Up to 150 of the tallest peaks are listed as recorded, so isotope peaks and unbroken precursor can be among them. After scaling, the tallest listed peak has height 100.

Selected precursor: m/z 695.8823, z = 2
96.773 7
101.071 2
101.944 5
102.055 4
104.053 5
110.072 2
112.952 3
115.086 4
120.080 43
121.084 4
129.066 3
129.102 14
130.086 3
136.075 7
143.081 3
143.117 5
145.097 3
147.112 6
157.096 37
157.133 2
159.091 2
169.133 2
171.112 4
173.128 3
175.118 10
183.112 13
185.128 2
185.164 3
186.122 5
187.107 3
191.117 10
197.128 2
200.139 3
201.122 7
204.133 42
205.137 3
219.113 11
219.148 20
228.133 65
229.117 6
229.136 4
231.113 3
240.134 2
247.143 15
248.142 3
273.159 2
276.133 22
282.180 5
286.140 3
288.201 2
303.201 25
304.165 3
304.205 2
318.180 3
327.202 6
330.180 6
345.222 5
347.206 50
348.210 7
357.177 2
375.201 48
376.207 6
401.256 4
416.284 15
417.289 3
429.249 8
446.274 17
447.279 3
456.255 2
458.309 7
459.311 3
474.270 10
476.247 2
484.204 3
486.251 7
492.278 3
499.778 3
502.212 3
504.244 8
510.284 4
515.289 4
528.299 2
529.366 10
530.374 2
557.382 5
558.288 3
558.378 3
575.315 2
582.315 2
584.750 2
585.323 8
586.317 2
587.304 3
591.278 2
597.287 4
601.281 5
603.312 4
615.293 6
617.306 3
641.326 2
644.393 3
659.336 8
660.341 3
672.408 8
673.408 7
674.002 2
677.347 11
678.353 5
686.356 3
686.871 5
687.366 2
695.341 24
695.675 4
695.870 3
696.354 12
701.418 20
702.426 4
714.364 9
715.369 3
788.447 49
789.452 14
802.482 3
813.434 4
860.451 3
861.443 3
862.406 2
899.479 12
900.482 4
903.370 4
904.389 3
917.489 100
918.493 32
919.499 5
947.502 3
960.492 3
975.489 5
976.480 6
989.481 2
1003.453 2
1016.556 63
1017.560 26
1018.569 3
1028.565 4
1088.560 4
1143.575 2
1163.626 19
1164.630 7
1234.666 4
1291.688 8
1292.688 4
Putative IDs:
  VGAFVESGDILVGK (99%)
Chemical formula: C63H103N15O20
Calculated mass: 1389.7504 Da
Explained intensity: 71%
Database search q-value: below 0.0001
Observed mass: 1389.750 Da
Peaks accounted for: GA-CO internal = 101.07, immonium E = 102.06, immonium F = 120.08, immonium F isotope = 121.08, GA internal = 129.07, a_2 = 129.10, y_1-NH3 = 130.09, y_1 = 147.11, b_2 = 157.10, y_2-H2O = 186.12, y_2-NH3 = 187.11, AF-CO internal = 191.12, a_3 = 200.14, VE-CO internal = 201.12, y_2 = 204.13, y_2 isotope = 205.14, AF internal = 219.11, FV-CO internal = 219.15, b_3 = 228.13, VE internal = 229.12, b_3 isotope = 229.14, FV internal = 247.14, GAF internal = 276.13, GDI internal = 286.14, y_3 = 303.20, y_3 isotope = 304.21, AFV internal = 318.18, a_4 = 347.21, a_4 isotope = 348.21, b_4 = 375.20, b_4 isotope = 376.21, y_4 = 416.28, y_4 isotope = 417.29, a_5 = 446.27, a_5 isotope = 447.28, b_5-H2O = 456.26, b_5 = 474.27, y_10-H2O 2+ = 499.78, y_5 = 529.37, y_5 isotope = 530.37, a_6 = 575.32, y_11 2+ = 582.32, b_6 = 603.31, y_6 = 644.39, precursor-H2O 2+ = 686.87, y_7 = 701.42, y_7 isotope = 702.43, y_8 = 788.45, y_8 isotope = 789.45, y_9-H2O = 899.48, y_9-H2O isotope = 900.48, y_9 = 917.49, y_9 isotope = 918.49, y_9 2nd isotope = 919.50, y_10 = 1016.56, y_10 isotope = 1017.56, y_10 2nd isotope = 1018.57, b_11 = 1088.56, y_11 = 1163.63, y_11 isotope = 1164.63, y_12 = 1234.67, y_13 = 1291.69, y_13 isotope = 1292.69

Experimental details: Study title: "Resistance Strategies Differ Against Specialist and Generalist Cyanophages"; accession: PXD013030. Sample conditions: organism: Synechococcus; treatment: cyanophage infection. Peptides were produced with trypsin as the protease. Fragmentation by HCD; spectra measured on Q Exactive.